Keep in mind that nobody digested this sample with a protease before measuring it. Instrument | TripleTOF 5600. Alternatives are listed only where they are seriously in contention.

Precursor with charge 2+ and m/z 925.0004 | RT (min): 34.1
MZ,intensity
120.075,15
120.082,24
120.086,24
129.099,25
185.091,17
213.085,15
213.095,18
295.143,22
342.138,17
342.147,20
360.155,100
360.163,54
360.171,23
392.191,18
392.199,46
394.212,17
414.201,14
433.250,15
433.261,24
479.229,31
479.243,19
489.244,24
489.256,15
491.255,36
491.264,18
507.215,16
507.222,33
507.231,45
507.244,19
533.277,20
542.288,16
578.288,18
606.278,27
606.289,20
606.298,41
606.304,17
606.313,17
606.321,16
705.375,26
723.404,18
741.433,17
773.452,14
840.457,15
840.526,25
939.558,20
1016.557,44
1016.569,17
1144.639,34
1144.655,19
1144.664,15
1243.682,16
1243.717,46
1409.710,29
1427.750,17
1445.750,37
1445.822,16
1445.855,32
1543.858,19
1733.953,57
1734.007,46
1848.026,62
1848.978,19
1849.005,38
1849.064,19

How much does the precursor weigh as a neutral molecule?
1847.986 Da [(m/z − 1.00728) × 2].

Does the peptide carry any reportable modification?
No.

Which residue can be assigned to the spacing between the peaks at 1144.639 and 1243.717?
Spacing 99.078 -> valine (V), residue mass 99.068.

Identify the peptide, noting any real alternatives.
DPFFVVKGEVQKAVNTA, 99%

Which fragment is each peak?
- y10, 1016.557
- y11, 1144.639
- y12, 1243.717
- y16, 1733.953
- b2, 213.085
- b3, 360.155
- b4, 507.222
- b5, 606.289
- b6, 705.375
- b13, 1445.750
- b13^2, 723.404
- b3-H2O, 342.147
- b13-H2O, 1427.750
- a2, 185.091
- a4, 479.229
- a5, 578.288
- precursor, 1848.978
- int PFF, 392.199
- int FFV, 394.212
- int GEVQ, 414.201
- int PFFV, 491.264
- F immonium, 120.082

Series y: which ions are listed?
y10, y11, y12 and y16.

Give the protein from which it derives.
Syntaxin-6 (STX6, O43752), residues 5 to 21.

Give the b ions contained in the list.
b2, b3, b4, b5, b6 and b13.